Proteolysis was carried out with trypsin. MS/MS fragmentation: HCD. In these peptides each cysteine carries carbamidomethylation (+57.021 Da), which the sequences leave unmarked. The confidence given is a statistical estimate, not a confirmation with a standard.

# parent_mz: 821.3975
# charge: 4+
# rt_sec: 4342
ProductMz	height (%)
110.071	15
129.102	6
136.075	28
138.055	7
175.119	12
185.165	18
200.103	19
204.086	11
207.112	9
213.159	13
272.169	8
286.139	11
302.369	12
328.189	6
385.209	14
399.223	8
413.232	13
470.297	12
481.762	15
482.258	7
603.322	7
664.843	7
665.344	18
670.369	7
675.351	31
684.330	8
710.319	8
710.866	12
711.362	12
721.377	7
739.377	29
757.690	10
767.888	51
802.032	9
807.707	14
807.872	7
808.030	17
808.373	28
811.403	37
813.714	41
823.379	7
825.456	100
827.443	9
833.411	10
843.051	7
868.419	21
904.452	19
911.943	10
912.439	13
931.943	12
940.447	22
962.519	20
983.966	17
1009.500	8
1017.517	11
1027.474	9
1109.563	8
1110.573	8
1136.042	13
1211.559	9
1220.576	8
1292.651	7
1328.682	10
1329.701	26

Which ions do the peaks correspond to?
825.456 is y9; 767.888 is y18²⁺; 813.714 is y29³⁺; 811.403 is y19²⁺; 675.351 is y15²⁺; 739.377 is y17²⁺; 940.447 is y22²⁺; 868.419 is y20²⁺; 962.519 is y10; 185.165 is a2; 983.966 is y23²⁺; 481.762 is y10²⁺; 110.071 is imm(H); 385.209 is b4; 912.439 is y21²⁺ 13C; 413.232 is y9²⁺; 213.159 is b2; 175.119 is y1; 931.943 is y22-NH3²⁺; 711.362 is y16²⁺ 13C; 710.866 is y16²⁺; 286.139 is internal LDG; 911.943 is y21²⁺; 1027.474 is y24²⁺; 272.169 is y2; 399.223 is internal LDGL; 670.369 is b7; 603.322 is y13²⁺; 482.258 is y10²⁺ 13C; 1292.651 is y14; 328.189 is b3

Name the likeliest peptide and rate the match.
* VLDGLTASSPGSGSSSGSNSGGAGSGSVHPGGTAGLPR (near certain, 99%)

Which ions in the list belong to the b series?
b2, b3, b4 and b7.